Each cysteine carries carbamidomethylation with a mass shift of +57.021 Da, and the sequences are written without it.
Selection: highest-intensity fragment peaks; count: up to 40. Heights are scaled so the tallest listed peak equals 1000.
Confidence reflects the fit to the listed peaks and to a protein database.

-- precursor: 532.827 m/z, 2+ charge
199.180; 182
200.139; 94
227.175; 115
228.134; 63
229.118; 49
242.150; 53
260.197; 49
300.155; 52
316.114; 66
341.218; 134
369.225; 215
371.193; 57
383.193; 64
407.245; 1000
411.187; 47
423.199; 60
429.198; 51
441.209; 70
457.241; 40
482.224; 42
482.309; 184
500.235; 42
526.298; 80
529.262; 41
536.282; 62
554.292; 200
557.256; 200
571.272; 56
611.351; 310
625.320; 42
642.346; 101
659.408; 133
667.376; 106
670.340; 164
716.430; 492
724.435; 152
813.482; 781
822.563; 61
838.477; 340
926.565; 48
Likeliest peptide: LLNIEIPPR
Conf.: 99%
PTMs: none; Formula: C49H85N13O13; Matched intensity: 27%; Bonds covered: 5 of 8; Species: Chaetomium thermophilum; Order taken from the database: P7-R9
Explained peaks:
- 369.225: y3
- 482.309: y4
- 611.351: y5
- 724.435: y6
- 838.477: y7
- 227.175: b2
- 341.218: b3
- 199.180: a2

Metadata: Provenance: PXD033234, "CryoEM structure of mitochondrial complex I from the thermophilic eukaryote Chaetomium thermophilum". The sample derives from Thermochaetoides thermophila. Sample details: material: purified mitochondrial complex I. Digestion protease: trypsin. How were the spectra acquired? On Orbitrap Fusion Lumos, using HCD.